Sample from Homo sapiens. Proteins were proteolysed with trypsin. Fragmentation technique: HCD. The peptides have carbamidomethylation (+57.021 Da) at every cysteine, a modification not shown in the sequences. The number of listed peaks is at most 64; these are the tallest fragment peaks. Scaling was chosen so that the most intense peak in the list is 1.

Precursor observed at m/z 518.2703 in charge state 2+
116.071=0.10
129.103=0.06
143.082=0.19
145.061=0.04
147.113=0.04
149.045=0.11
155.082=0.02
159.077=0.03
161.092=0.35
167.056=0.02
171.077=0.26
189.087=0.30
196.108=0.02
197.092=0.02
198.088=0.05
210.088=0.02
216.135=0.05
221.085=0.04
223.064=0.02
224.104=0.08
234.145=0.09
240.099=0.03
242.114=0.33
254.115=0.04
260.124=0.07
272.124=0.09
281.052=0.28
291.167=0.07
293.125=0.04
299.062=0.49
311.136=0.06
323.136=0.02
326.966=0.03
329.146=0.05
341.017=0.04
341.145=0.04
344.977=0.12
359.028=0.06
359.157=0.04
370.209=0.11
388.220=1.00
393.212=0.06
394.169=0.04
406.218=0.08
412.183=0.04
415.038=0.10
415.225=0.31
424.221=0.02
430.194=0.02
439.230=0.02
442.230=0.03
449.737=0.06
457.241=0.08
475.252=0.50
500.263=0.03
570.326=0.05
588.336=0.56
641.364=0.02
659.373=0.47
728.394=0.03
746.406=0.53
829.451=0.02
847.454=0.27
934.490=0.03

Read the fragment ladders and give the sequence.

The neutral mass calculated from the precursor m/z 518.2703 and charge 2+ is 1034.526 Da.

Here is the y series, read from the C-terminus and starting from water plus a proton (19.018):
y1 147.113: +128.095 = K
y2 234.145: +87.032 = S
y3 291.167: +57.022 = G
y4 388.220: +97.053 = P
y5 475.252: +87.032 = S
y6 588.336: +113.084 = L/I
y7 659.373: +71.037 = A
y8 746.406: +87.033 = S
y9 847.454: +101.048 = T
y10 934.490: +87.036 = S
From the last y ion to the intact peptide (MH+): 101.04 = T

TSTSALSPGSK matches; calculated mass 1034.524 Da. The ladders do not distinguish L from I.

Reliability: secure
Identified fragments: 129.10 -> y1-H2O; 145.06 -> int(GS); 147.11 -> y1; 155.08 -> int(PG); 159.08 -> int(SA); 161.09 -> a2; 171.08 -> b2-H2O; 189.09 -> b2; 216.14 -> y2-H2O; 224.10 -> int(SPG-H2O); 234.15 -> y2; 242.11 -> int(SPG); 260.12 -> int(TSA); 272.12 -> b3-H2O; 291.17 -> y3; 329.15 -> int(SPGS); 359.16 -> b4-H2O; 370.21 -> y4-H2O; 388.22 -> y4; 415.23 -> y9-H2O 2+; 430.19 -> b5-H2O; 457.24 -> y5-H2O; 475.25 -> y5; 570.33 -> y6-H2O; 588.34 -> y6; 641.36 -> y7-H2O; 659.37 -> y7; 728.39 -> y8-H2O; 746.41 -> y8; 829.45 -> y9-H2O; 847.45 -> y9; 934.49 -> y10